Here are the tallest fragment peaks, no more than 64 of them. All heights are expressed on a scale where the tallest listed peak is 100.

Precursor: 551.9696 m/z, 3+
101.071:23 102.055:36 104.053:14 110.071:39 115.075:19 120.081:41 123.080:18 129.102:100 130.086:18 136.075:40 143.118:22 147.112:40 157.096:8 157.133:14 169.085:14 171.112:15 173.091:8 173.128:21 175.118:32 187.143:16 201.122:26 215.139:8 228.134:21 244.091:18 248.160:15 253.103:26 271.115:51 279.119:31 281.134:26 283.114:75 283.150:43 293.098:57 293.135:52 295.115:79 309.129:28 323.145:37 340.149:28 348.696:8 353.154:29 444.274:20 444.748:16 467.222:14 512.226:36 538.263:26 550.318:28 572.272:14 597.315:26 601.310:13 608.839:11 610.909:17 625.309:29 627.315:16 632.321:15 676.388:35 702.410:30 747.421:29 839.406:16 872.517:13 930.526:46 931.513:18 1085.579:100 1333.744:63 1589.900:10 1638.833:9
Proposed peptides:
1) LHNM[Oxidation]IVDLDNVVKK [0.85]
2) another sequence or form [0.15]
Modifications: oxidation on M4
Matched intensity: 21%
Backbone bonds with an ion: 6 of 13
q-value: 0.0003
Order taken from the database: L1-M4, D9-K13
Assigned peaks:
- 104.053: M immonium
- 110.071: H immonium
- 129.102: y1-H2O
- 130.086: y1-NH3
- 147.112: y1
- 512.226: b4
- 597.315: a5
- 625.309: b5
- 702.410: y6
- 839.406: b7
- 930.526: y8

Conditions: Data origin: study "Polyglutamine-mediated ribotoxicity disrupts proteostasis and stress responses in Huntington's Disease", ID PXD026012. The study covers Homo sapiens and Mus musculus. Sample details: method: HCD, Orbitrap MS/MS peak list (MaxQuant). For digestion, trypsin was used. Charge deconvolution was applied to those fragments whose charge was readable.